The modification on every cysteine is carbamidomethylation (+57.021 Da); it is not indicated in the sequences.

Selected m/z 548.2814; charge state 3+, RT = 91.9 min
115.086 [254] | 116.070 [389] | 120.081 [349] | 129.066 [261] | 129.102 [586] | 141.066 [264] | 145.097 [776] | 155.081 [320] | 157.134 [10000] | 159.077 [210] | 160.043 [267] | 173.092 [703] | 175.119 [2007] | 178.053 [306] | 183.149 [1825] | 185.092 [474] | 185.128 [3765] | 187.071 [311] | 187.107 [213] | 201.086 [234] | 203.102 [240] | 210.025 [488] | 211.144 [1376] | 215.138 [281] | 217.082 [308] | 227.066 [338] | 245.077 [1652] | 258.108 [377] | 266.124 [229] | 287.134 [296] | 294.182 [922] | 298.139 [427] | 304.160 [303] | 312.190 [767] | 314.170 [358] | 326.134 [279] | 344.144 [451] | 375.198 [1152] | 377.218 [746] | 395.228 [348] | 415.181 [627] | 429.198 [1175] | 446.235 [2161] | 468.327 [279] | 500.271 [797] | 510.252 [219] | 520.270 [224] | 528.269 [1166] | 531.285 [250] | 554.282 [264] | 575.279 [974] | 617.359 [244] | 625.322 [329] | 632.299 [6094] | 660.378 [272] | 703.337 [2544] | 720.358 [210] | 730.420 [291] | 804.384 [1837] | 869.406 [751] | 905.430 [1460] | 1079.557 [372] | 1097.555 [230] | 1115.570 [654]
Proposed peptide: AIEDVPLTTAGEAAER (0.99)
Modified residues: none; Chemical formula: C69H115N19O27; Error: +0.8 ppm; Matched intensity: 85%; Backbone bonds with an ion: 14 of 15; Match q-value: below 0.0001; Protein match: Cyclophilin-like protein (LtaPh_3632100, A0A640KWL3); Protein positions: 295-310; Protein's organism: Leishmania tarentolae; Neutral mass: 1641.822 Da
Matched peaks: 129.066 -> internal AG, 145.097 -> internal TA-CO, 155.081 -> internal TA-H2O, 157.134 -> a2+, 159.077 -> internal GE-CO, 173.092 -> internal TA, 175.119 -> y1+, 183.149 -> internal PL-CO, 185.092 -> internal TT-H2O, 185.128 -> b2+, 187.071 -> internal GE, 201.086 -> internal EA, 203.102 -> internal TT, 211.144 -> internal PL, 215.138 -> internal LT, 217.082 -> internal ED-CO, 227.066 -> internal ED-H2O, 245.077 -> internal ED, 258.108 -> internal AGE, 287.134 -> y2-NH3+, 294.182 -> internal PLT-H2O, 304.160 -> y2+, 312.190 -> internal PLT, 314.170 -> b3+, 326.134 -> internal EDV-H2O, 344.144 -> internal EDV, 375.198 -> y3+, 429.198 -> b4+, 446.235 -> y4+, 500.271 -> a5+, 510.252 -> b5-H2O+, 528.269 -> b5+, 575.279 -> y5+, 625.322 -> b6+, 632.299 -> y6+, 703.337 -> y7+, 804.384 -> y8+, 905.430 -> y9+, 1097.555 -> y11-H2O+, 1115.570 -> y11+

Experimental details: The study covers Leishmania tarentolae and Trypanosoma cruzi cruzi. Digestion: trypsin. Mass spectrometer: Q Exactive. Fragmentation method: HCD.